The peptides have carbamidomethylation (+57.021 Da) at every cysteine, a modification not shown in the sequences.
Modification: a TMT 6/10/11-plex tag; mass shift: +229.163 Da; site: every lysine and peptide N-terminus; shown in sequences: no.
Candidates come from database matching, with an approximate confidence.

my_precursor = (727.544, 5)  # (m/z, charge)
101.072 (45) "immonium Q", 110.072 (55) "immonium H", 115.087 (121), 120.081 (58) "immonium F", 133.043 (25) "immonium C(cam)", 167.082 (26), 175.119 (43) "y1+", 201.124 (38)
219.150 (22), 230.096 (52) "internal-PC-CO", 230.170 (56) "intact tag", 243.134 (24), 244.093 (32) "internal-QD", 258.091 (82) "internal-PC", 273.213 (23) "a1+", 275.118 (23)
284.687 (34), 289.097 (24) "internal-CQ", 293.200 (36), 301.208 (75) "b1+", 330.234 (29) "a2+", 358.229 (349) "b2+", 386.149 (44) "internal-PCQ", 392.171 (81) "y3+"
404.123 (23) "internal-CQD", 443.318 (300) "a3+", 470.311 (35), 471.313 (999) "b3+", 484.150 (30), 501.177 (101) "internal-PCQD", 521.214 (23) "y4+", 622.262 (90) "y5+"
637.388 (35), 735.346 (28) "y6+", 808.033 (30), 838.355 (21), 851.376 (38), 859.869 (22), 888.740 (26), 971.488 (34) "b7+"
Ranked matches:
- AGLPCQDLEFVQFHPTGIYGAGCLITEGCR with a calcium ion in place of two protons (+37.947 Da); the site is not settled 40%

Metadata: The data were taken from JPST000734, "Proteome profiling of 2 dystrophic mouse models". The sample was sourced from Mus musculus. The sample: strain: C57BL/6 background; material: tibialis anterior muscle; health: mixed: healthy and Duchenne muscular dystrophy models; time: 16 weeks of age; multiplexed genotypes: wild type, mdx, mdx52 (3 mice each); fraction: IEF fraction 63. The digest was prepared with trypsin. Fragmentation by HCD; spectra measured on Q Exactive.